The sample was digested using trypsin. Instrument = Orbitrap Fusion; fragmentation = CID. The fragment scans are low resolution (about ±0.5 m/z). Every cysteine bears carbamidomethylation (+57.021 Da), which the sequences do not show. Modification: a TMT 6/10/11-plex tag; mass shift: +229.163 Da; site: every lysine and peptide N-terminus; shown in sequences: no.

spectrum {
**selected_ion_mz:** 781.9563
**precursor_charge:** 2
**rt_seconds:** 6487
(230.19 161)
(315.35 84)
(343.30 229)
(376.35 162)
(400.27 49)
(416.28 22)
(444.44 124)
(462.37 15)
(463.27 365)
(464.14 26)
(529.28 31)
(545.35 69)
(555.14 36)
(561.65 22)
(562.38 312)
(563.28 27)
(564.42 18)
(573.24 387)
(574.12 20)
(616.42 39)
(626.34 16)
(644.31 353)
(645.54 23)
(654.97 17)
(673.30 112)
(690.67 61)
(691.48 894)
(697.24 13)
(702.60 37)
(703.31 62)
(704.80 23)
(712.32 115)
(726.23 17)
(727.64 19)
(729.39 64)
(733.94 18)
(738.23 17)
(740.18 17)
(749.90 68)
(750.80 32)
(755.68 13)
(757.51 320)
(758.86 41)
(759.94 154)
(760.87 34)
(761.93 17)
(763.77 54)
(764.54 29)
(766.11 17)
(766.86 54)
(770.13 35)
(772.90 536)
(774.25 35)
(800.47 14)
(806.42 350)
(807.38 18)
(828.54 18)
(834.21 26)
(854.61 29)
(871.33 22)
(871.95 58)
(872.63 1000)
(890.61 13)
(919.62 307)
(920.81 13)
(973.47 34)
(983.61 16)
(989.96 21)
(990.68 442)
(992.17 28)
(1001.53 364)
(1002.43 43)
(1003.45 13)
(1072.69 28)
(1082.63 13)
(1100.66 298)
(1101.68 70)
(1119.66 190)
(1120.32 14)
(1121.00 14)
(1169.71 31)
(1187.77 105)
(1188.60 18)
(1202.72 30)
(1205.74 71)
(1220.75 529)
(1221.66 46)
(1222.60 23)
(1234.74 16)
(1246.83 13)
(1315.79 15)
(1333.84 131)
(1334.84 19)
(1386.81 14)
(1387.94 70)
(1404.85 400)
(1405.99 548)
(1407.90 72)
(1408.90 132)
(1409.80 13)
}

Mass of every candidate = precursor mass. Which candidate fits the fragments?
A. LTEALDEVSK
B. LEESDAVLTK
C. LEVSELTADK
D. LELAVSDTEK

A
The b and y ion matches total 18 for A, 6 for B, 8 for C and 5 for D.

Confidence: confident
Assigned peaks:
b6+: 872.63
y4+: 691.48
parent-H2O++: 772.90
y9+: 1220.75
y7+: 990.68
b3+: 573.24
y2+: 463.27
b7+: 1001.53
b4+: 644.31
y5+: 806.42
b5+: 757.51
y3+: 562.38
y6+: 919.62
b8+: 1100.66
b1+: 343.30
y8+: 1119.66
y1+: 376.35
b2+: 444.44
b9+: 1187.77
a1+: 315.35
y9+ iso1: 1221.66
b7+ iso1: 1002.43
a4+: 616.42
b9-H2O+: 1169.71
y9-H2O+: 1202.72
b6-H2O+: 854.61
a8+: 1072.69
y3+ iso1: 563.28
y2+ iso1: 464.14
a2+: 416.28
b3+ iso1: 574.12
y5+ iso1: 807.38
b9+ iso1: 1188.60
y6+ iso1: 920.81